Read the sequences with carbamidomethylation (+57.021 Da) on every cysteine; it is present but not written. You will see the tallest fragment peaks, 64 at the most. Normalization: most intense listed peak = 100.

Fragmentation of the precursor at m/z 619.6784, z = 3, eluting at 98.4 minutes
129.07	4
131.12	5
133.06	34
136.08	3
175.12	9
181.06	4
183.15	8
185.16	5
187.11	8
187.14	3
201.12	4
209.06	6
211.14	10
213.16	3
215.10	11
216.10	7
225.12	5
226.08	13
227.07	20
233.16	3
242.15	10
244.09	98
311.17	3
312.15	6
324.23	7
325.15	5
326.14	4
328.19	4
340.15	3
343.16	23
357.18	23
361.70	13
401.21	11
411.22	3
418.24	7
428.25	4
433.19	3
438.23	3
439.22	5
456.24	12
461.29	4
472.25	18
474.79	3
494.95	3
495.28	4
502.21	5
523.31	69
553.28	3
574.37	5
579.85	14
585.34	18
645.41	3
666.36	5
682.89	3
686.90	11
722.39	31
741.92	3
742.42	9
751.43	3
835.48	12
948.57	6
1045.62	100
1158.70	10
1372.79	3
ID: DQLQDVIPLIHLAPER [very strong, 99%]
Modifications: none | Precursor error: -1.2 ppm | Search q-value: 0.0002 | Observed mass: 1856.013 Da | Order taken from the database: D1-Q2, D5-V6, P14-E15
Assigned peaks:
129.07	4 ?
131.12	5 ?
133.06	34 ?
136.08	3 ?
175.12	9 y1
181.06	4 ?
183.15	8 internal IP-CO
185.16	5 internal VI-CO
187.11	8 internal DV-CO
187.14	3 ?
201.12	4 ?
209.06	6 ?
211.14	10 internal IP
213.16	3 internal VI
215.10	11 internal DV
216.10	7 a2
225.12	5 ?
226.08	13 b2-H2O
227.07	20 b2-NH3
233.16	3 ?
242.15	10 internal QL
244.09	98 b2
311.17	3 ?
312.15	6 ?
324.23	7 internal IPL
325.15	5 ?
326.14	4 ?
328.19	4 internal DVI
340.15	3 b3-NH3
343.16	23 internal QDV
357.18	23 b3
361.70	13 y6^2+
401.21	11 y3
411.22	3 internal LAPE
418.24	7 y7^2+
428.25	4 ?
433.19	3 ?
438.23	3 ?
439.22	5 ?
456.24	12 internal LQDV
461.29	4 internal PLIH
472.25	18 y4
474.79	3 y8^2+
494.95	3 ?
495.28	4 ?
502.21	5 ?
523.31	69 y9^2+
553.28	3 ?
574.37	5 internal PLIHL
579.85	14 y10^2+
585.34	18 y5
645.41	3 internal PLIHLA
666.36	5 ?
682.89	3 ?
686.90	11 y12^2+
722.39	31 y6
741.92	3 y13-H2O^2+
742.42	9 y13-NH3^2+
751.43	3 ?
835.48	12 y7
948.57	6 y8
1045.62	100 y9
1158.70	10 y10
1372.79	3 y12

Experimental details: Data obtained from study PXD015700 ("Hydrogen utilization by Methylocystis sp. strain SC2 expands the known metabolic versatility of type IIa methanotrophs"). Taxon: Methylocystis hydrogenophila. The sample: strain: SC2; material: cells. Peptides were produced with trypsin as the protease. The data come from Q Exactive.